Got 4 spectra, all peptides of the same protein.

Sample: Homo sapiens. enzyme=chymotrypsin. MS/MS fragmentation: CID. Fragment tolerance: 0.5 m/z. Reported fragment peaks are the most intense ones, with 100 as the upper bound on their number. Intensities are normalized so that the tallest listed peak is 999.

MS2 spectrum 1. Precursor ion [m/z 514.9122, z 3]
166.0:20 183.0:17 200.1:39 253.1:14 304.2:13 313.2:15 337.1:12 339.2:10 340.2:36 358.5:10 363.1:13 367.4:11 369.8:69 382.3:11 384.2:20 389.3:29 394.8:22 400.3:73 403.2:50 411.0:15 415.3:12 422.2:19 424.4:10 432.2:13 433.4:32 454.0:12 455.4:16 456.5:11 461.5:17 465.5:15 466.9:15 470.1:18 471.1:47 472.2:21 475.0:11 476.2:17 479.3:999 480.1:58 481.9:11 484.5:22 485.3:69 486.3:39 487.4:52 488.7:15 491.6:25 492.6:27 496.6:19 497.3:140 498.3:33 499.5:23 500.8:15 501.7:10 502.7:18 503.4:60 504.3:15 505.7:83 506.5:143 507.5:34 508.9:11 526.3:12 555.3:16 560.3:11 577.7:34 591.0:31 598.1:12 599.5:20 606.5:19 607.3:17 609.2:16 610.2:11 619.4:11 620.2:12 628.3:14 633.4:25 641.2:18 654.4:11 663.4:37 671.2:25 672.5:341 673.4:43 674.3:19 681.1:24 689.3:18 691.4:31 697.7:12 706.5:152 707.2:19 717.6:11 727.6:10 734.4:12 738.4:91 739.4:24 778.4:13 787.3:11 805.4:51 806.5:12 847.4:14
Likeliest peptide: AQYQKDAPDHQEL
Estimated confidence: confident, 99%
Annotated peaks:
b(2) 200.1
y(6)^2+ 369.8
y(3) 389.3
b(7)^2+ 403.2
y(10)^2+ 591.0
y(11)^2+ 672.5
b(12)^2+ 706.5
y(6) 738.4
y(6) M+1 739.4
b(7) 805.4
b(7) M+1 806.5

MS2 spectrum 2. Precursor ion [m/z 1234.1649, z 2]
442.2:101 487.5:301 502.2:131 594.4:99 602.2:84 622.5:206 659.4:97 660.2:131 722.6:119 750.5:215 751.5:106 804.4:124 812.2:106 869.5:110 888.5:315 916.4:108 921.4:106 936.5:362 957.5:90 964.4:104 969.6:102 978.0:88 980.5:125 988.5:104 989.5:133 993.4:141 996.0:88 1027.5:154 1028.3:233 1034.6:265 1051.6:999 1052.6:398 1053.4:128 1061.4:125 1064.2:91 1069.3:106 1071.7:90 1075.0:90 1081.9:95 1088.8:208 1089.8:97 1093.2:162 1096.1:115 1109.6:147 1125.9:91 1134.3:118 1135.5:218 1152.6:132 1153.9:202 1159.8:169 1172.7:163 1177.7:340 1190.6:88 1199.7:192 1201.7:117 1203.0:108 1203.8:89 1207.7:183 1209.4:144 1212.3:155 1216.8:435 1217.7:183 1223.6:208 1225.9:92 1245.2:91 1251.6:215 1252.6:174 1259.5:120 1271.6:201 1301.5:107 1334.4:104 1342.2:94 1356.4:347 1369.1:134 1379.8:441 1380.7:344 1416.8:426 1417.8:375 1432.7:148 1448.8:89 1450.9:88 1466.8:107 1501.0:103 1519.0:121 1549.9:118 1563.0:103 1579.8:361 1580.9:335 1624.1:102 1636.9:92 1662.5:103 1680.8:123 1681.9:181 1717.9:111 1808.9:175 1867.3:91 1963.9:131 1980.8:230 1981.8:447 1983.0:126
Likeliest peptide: RVPVAVQGEDTVQSLTQGDGVAKL
Estimated confidence: confident, 99%
Annotated peaks:
y(5) 487.5
a(6) 594.4
b(6) 622.5
y(7) 659.4
b(7) 750.5
b(7) M+1 751.5
y(9) 888.5
b(9) 936.5
b(10)-NH3 1034.6
b(10) 1051.6
b(10) M+1 1052.6
b(11)-NH3 1135.5
b(11) 1152.6
y(12) 1216.8
y(12) M+1 1217.7
b(12) 1251.6
b(12) M+1 1252.6
b(13) 1379.8
b(13) M+1 1380.7
y(14) 1416.8
y(14) M+1 1417.8
b(14)-H2O 1448.8
b(14) 1466.8
b(15) 1579.8
b(15) M+1 1580.9
b(16) 1680.8
y(17) 1717.9
b(17) 1808.9
b(19)-NH3 1963.9

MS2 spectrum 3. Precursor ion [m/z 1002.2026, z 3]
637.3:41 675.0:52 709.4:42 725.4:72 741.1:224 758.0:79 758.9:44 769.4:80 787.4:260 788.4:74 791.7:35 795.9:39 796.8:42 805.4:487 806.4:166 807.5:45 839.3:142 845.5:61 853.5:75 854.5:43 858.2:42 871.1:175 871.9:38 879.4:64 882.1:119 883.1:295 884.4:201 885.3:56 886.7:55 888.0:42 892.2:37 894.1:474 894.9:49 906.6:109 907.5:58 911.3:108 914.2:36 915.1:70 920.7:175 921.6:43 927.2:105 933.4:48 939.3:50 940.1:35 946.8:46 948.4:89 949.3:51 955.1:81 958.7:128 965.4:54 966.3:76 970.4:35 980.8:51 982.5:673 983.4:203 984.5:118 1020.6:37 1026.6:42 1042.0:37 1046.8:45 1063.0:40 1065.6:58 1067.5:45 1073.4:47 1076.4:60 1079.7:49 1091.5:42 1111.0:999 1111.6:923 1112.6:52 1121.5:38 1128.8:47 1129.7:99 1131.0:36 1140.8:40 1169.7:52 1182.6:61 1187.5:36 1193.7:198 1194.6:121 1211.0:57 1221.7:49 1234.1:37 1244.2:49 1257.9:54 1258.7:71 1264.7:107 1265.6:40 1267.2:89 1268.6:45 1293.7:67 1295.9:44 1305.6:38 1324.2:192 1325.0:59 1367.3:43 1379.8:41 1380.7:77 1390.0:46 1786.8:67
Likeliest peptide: LILEKQKPDGVFQEDAPVIHQEMIGGL
Estimated confidence: confident, 98%
Annotated peaks:
b(6) 725.4
b(22)^3+ 839.3
b(7) 853.5
b(7) M+1 854.5
b(15)^2+ 871.1
b(23)^3+ or y(24)-H2O^3+ 883.1
b(16)^2+ 906.6
b(24)^3+ 920.7
y(25)^3+ 927.2
b(17)^2+ 955.1
b(26)^3+ or y(26)-H2O^3+ 958.7
b(9) 1065.6
b(20)^2+ 1129.7
y(21)^2+ 1140.8
y(11) or b(21)^2+ 1193.7
b(11) 1221.7
y(12) 1264.7
y(12) M+1 1265.6
y(23)^2+ 1268.6
y(13) 1379.8

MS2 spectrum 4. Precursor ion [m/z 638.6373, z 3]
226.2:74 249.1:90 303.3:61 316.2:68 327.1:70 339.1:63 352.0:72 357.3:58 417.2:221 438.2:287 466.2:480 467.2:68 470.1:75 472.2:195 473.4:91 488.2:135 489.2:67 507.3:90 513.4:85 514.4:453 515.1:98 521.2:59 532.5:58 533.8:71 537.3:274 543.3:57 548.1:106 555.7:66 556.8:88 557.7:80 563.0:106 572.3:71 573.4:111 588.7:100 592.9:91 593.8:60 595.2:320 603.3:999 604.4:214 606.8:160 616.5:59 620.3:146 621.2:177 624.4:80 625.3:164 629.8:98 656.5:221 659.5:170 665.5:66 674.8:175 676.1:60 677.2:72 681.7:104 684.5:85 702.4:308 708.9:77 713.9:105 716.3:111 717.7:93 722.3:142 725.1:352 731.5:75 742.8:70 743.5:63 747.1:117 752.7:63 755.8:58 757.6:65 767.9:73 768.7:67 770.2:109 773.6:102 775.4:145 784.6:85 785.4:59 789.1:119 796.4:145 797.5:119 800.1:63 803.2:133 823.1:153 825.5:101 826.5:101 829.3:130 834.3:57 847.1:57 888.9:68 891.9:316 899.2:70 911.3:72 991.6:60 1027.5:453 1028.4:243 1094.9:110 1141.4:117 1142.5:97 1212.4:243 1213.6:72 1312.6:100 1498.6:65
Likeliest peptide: [Gln->pyro-Glu]-QGTPVAQMTEDAVDAERL
Estimated confidence: confident, 99%
Annotated peaks:
y(3) 417.2
a(5) 438.2
b(5) 466.2
b(5) M+1 467.2
y(4) 488.2
b(6) 537.3
y(5) 603.3
y(5) M+1 604.4
b(12)^2+ 606.8
y(11)^2+ 625.3
b(13)^2+ 656.5
y(6)-H2O 684.5
y(6) 702.4
b(14)^2+ 713.9
y(13)^2+ 725.1
b(8) 796.4
y(15)^2+ 823.1
b(17)^2+ 891.9
b(11) 1141.4
b(11) M+1 1142.5
b(12) 1212.4

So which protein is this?
Complement C3 (C3, P01024).